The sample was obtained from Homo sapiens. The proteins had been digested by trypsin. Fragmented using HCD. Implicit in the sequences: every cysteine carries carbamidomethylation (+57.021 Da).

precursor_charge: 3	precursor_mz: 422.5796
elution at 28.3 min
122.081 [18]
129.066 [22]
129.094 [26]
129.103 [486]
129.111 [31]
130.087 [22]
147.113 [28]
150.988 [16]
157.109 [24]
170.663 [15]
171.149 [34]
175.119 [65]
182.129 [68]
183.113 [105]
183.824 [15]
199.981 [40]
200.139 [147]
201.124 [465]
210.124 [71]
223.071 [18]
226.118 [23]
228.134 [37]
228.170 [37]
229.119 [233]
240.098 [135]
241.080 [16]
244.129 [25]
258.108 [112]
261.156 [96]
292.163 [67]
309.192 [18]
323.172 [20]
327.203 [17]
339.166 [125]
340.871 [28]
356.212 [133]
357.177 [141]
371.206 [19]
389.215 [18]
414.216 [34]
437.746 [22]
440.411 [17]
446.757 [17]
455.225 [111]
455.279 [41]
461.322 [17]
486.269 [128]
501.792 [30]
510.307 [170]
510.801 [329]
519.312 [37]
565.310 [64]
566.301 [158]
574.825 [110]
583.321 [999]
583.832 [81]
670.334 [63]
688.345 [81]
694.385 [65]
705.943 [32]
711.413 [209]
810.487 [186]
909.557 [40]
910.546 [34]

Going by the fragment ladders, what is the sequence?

Precursor m/z 422.5796, charge 3+, neutral mass 1264.717 Da.

y ions read from the C-terminal end; the starting point is water plus a proton (19.018):
y1 147.113: +128.095 = K
y2 261.156: +114.043 = N
y3 389.215: +128.059 = Q
y4 486.269: +97.054 = P
y5 583.321: +97.052 = P
y6 711.413: +128.092 = K
y7 810.487: +99.074 = V
y8 909.557: +99.070 = V
How far from the last y ion to MH+? 356.17 = a gap that this step does not resolve

Beginning at a proton (1.007), read the b ions from the N-terminus:
b2 229.119: +228.112 = possibly D + L/I, or E + V, or M + P
b3 357.177: +128.058 = Q

These singly charged ions give only part of the sequence: <gap 228.112>QVVKPPQNK.

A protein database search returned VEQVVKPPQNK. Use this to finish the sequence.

- VE: calculated 228.111, observed 228.112
Calculated mass 1264.714 Da; observed 1264.717 Da.

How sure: very strong
Annotation: 129.103 -> y1-H2O | 130.087 -> y1-NH3 | 147.113 -> y1 | 200.139 -> internal QV-CO | 201.124 -> a2 | 226.118 -> internal PQ | 228.134 -> internal QV | 228.170 -> internal VK | 229.119 -> b2 | 240.098 -> internal EQ-H2O | 244.129 -> y2-NH3 | 258.108 -> internal EQ | 261.156 -> y2 | 292.163 -> y5++ | 323.172 -> internal PPQ | 327.203 -> internal QVV | 339.166 -> b3-H2O | 356.212 -> y6++ | 357.177 -> b3 | 371.206 -> y3-H2O | 389.215 -> y3 | 455.279 -> y8++ | 486.269 -> y4 | 510.801 -> y9-NH3++ | 519.312 -> y9++ | 566.301 -> y5-NH3 | 574.825 -> y10-H2O++ | 583.321 -> y5 | 583.832 -> y10++ | 694.385 -> y6-NH3 | 711.413 -> y6 | 810.487 -> y7 | 909.557 -> y8